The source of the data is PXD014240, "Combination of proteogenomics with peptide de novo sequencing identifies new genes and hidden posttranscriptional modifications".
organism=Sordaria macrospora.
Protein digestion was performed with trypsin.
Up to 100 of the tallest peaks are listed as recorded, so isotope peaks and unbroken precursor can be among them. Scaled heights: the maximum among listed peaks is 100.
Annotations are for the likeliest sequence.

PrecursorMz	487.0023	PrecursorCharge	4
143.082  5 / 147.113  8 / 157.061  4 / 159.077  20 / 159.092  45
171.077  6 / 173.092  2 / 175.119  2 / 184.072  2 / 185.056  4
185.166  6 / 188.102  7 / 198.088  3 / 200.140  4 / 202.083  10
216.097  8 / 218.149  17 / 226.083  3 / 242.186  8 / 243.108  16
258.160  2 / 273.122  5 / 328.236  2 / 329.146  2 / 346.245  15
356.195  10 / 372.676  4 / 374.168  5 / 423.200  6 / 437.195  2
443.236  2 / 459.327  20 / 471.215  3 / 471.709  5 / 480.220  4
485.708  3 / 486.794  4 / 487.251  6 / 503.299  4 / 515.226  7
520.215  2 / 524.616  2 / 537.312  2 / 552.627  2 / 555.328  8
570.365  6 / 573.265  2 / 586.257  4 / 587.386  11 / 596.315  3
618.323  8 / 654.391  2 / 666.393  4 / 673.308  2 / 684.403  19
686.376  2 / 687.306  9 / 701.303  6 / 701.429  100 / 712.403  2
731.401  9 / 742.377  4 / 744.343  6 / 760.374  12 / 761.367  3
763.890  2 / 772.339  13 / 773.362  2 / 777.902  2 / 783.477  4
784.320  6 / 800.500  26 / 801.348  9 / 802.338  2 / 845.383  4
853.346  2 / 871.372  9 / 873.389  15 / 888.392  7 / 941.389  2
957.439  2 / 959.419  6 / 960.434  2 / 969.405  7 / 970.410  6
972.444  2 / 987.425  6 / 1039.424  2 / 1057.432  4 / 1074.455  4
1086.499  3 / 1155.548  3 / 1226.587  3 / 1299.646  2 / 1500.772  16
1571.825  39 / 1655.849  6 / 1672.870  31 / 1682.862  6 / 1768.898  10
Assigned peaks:
* 147.113 = y1
* 218.149 = y2
* 346.245 = y3
* 459.327 = y4
* 587.386 = y5
* 701.429 = y6
* 800.500 = y7
* 686.376 = y11++
* 1500.772 = y12
* 1571.825 = y13
* 524.616 = y13+++
* 1672.870 = y14
* 596.315 = y15+++
* 159.077 = b2
* 273.122 = b3
* 374.168 = b4
* 845.383 = b8
* 959.419 = b9
* 480.220 = b9++
* 200.140 = y2-H2O
* 328.236 = y3-H2O
* 570.365 = y5-NH3
* 684.403 = y6-NH3
* 783.477 = y7-NH3
* 742.377 = y12-NH3++
* 777.902 = y13-NH3++
* 1655.849 = y14-NH3
* 1768.898 = y15-H2O
* 941.389 = b9-H2O
* 471.215 = b9-H2O++
* 173.092 = int. TA
* 184.072 = int. SN-H2O
* 188.102 = int. NT-CO
* 198.088 = int. NT-H2O
* 202.083 = int. SN
* 216.097 = int. NT
* 242.186 = int. LK
* 243.108 = int. NQ
* 356.195 = int. NQL
* 515.226 = int. DNWV
* 159.092 = Imm-W
Assignment: ASNTAERDNWVNQLKAK - almost certain
Mods: none
Monoisotopic mass: 1943.9813 Da
Share of listed intensity explained: 66%
Bond coverage: 14 of 16
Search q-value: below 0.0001
Protein match: PH domain-containing protein (SMACR_00211, A0A8S9A1B3)
Position in protein: 187-203
Measured neutral mass: 1943.980 Da
Order not fixed by the main ion series: A1-S2, R7-D8